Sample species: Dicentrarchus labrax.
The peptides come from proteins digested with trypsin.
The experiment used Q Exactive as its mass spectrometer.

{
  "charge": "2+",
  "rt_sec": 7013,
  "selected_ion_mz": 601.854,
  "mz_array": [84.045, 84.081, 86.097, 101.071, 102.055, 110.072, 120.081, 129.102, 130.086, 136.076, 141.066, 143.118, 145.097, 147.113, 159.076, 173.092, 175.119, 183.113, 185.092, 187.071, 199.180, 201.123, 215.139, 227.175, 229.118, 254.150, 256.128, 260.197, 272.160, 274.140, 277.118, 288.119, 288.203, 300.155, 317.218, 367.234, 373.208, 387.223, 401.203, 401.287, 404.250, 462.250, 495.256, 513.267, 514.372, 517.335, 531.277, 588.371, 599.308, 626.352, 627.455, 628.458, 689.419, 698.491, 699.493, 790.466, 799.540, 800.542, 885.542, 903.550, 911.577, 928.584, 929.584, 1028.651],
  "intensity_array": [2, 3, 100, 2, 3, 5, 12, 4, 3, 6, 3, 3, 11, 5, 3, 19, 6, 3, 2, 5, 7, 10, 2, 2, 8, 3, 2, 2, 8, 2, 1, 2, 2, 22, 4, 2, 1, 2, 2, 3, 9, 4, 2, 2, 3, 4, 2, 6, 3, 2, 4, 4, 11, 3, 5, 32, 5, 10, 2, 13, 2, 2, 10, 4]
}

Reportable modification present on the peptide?
No, nothing to report.

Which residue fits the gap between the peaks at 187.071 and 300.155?
The distance between the peaks is 113.084, which fits the residue mass of leucine or isoleucine (L/I), 113.084.

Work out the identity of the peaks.
147.113 -> y1, 260.197 -> y2, 317.218 -> y3, 404.250 -> y4, 517.335 -> y5, 588.371 -> y6, 689.419 -> y7, 790.466 -> y8, 903.550 -> y9, 187.071 -> b2, 300.155 -> b3, 129.102 -> y1-18, 130.086 -> y1-17, 387.223 -> y4-17, 885.542 -> y9-18, 159.076 -> a2, 272.160 -> a3, 183.113 -> internal LS-18, 199.180 -> internal II-28, 201.123 -> internal LS, 215.139 -> internal IT, 227.175 -> internal II, 229.118 -> internal DI, 256.128 -> internal TTA-18, 274.140 -> internal TTA, 373.208 -> internal TALS, 84.081 -> imm K-17, 86.097 -> imm L/I

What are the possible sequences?
ADIITTALSGIK, 99%
Likely interfering peptide: TAVETAILLLR, charge 2, m/z 600.37; its peaks: 173.092 -> b2, 175.119 -> y1, 288.203 -> y2, 401.203 -> b4, 401.287 -> y3, 514.372 -> y4, 627.455 -> y5, 698.491 -> y6, 799.540 -> y7, 928.584 -> y8